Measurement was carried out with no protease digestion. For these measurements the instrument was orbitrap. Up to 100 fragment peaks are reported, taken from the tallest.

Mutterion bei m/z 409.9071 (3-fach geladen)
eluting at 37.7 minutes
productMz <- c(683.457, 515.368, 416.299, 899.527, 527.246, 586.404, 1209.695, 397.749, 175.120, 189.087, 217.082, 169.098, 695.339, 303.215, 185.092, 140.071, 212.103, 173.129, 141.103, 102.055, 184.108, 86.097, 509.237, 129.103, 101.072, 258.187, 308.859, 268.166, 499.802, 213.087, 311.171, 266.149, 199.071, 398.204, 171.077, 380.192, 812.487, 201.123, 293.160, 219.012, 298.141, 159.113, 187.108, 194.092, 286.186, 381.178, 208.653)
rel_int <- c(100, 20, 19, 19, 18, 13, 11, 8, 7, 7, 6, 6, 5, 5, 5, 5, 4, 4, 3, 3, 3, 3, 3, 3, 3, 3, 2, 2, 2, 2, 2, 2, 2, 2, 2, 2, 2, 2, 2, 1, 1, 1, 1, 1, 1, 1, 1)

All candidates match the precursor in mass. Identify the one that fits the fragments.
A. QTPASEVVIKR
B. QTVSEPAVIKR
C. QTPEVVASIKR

B, sequence QTVSEPAVIKR. For the b and y ions, the match counts are 8 for A, 10 for B and 5 for C.

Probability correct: 0.99
Assignments: 683.46 is y6, 515.37 is y4, 416.30 is y3, 899.53 is y8, 527.25 is b5-H2O, 586.40 is y5, 397.75 is y7-H2O^2, 175.12 is y1, 189.09 is int(SE-CO), 217.08 is int(SE), 169.10 is int(PA), 695.34 is b7-H2O, 303.22 is y2, 212.10 is b2-H2O, 173.13 is int(TV-CO), 141.10 is int(PA-CO), 102.06 is immonium E, 86.10 is immonium L/I, 101.07 is a1, 258.19 is y4^2, 268.17 is int(PAV), 499.80 is y9^2, 213.09 is b2-NH3, 311.17 is b3-H2O, 199.07 is int(SE-H2O), 398.20 is b4-H2O, 201.12 is int(TV), 298.14 is int(EPA), 159.11 is int(VS-CO), 187.11 is int(VS), 286.19 is y2-NH3, 208.65 is y3^2